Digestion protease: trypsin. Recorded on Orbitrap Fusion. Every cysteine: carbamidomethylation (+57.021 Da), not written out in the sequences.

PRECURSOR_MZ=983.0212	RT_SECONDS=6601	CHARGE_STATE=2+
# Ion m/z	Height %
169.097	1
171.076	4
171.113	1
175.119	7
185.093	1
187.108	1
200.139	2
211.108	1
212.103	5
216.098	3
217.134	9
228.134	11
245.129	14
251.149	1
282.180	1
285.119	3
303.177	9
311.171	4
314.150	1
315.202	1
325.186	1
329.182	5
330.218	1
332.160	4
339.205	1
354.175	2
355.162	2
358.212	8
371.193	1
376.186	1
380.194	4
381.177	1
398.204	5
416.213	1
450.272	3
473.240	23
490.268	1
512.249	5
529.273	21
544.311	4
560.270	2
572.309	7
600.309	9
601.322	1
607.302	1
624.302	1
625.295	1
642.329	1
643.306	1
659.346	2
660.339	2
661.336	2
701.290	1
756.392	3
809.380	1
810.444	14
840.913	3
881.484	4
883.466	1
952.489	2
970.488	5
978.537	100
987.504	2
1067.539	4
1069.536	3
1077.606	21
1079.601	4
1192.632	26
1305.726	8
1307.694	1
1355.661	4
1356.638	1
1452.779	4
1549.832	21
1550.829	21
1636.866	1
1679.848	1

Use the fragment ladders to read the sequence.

The precursor m/z of 983.0212 at charge 2+ translates to a neutral mass of 1964.028 Da.

Here is the y series, read from the C-terminus and starting from water plus a proton (19.018):
y1 175.119: +156.101 = R
y2 303.177: +128.058 = Q
y4 529.273: +226.096 = a mass that would fit E + P
y5 600.309: +71.036 = A
y7 810.444: +210.135 = a mass that would fit L/I + P
y8 881.484: +71.040 = A
y9 978.537: +97.053 = P
y10 1077.606: +99.069 = V
y11 1192.632: +115.026 = D
y12 1305.726: +113.094 = L/I
y13 1452.779: +147.053 = F
y14 1549.832: +97.053 = P
y15 1636.866: +87.034 = S
How far from the last y ion to MH+? 328.17 = a gap of unknown composition

With a proton (1.007) as the starting point, the b ladder from the N-terminus reads:
b2 228.134: +227.127 = a mass that would fit A + R, or L/I + N, or Q + V
b3 329.182: +101.048 = T
b4 416.213: +87.031 = S
b6 660.339: +244.126 = a mass that would fit F + P, or L/I + M

Combined: (227.127 Da)TSPFLDVPA(210.135 Da)A(226.096 Da)QR. These steps give only the mass of each gap. L stands for leucine or isoleucine, which have the same mass.

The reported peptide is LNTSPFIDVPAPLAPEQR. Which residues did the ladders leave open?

227.127 Da is LN, whose residues add up to 227.127.
210.135 Da is PL, whose residues add up to 210.137.
226.096 Da is PE, whose residues add up to 226.095.
Its calculated mass is 1964.037 Da, and the precursor gives 1964.028.

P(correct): 99%
Interpreted peaks:
* 169.097 = int PA
* 175.119 = y1
* 185.093 = int SP
* 200.139 = a2
* 211.108 = b2-NH3
* 216.098 = int NT
* 217.134 = int PF-CO
* 228.134 = b2
* 245.129 = int PF
* 282.180 = int APL
* 303.177 = y2
* 311.171 = b3-H2O
* 314.150 = int SPF-H2O
* 329.182 = b3
* 332.160 = int SPF
* 355.162 = int PEQ
* 358.212 = int PFI
* 376.186 = int FID
* 398.204 = b4-H2O
* 416.213 = b4
* 450.272 = int PAPLA
* 473.240 = int PFID
* 512.249 = y4-NH3
* 529.273 = y4
* 572.309 = int PFIDV
* 600.309 = y5
* 642.329 = b6-H2O
* 643.306 = b6-NH3
* 660.339 = b6
* 756.392 = b7-NH3
* 810.444 = y7
* 881.484 = y8
* 970.488 = b9-NH3
* 978.537 = y9
* 1067.539 = b10-NH3
* 1077.606 = y10
* 1192.632 = y11
* 1305.726 = y12
* 1452.779 = y13
* 1549.832 = y14
* 1550.829 = y14+i
* 1636.866 = y15